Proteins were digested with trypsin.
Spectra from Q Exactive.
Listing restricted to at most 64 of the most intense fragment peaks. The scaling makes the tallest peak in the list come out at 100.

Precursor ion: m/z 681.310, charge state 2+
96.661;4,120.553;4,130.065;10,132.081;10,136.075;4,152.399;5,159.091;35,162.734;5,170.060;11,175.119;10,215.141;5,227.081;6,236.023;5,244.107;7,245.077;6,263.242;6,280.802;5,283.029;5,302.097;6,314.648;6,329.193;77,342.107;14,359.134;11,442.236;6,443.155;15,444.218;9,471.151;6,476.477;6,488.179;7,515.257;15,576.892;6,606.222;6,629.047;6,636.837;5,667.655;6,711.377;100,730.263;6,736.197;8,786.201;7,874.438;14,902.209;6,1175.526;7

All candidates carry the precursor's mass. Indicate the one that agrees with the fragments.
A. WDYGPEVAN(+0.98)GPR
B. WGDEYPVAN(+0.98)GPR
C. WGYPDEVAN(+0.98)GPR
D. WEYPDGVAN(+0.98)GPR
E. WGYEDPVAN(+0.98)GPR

Choose B, WGDEYPVAN(+0.98)GPR. Matching the b and y ions to the spectrum gives 5 for A, 10 for B, 6 for C, 5 for D and 7 for E.

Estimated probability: 99%
Fragment annotation:
- 711.377: y7+
- 329.193: y3+
- 159.091: W immonium
- 515.257: y5+
- 874.438: y8+
- 359.134: b3+
- 175.119: y1+
- 444.218: y4+
- 1175.526: y11+
- 488.179: b4+
- 244.107: b2+
- 302.097: int GDE
- 245.077: int DE
- 136.075: Y immonium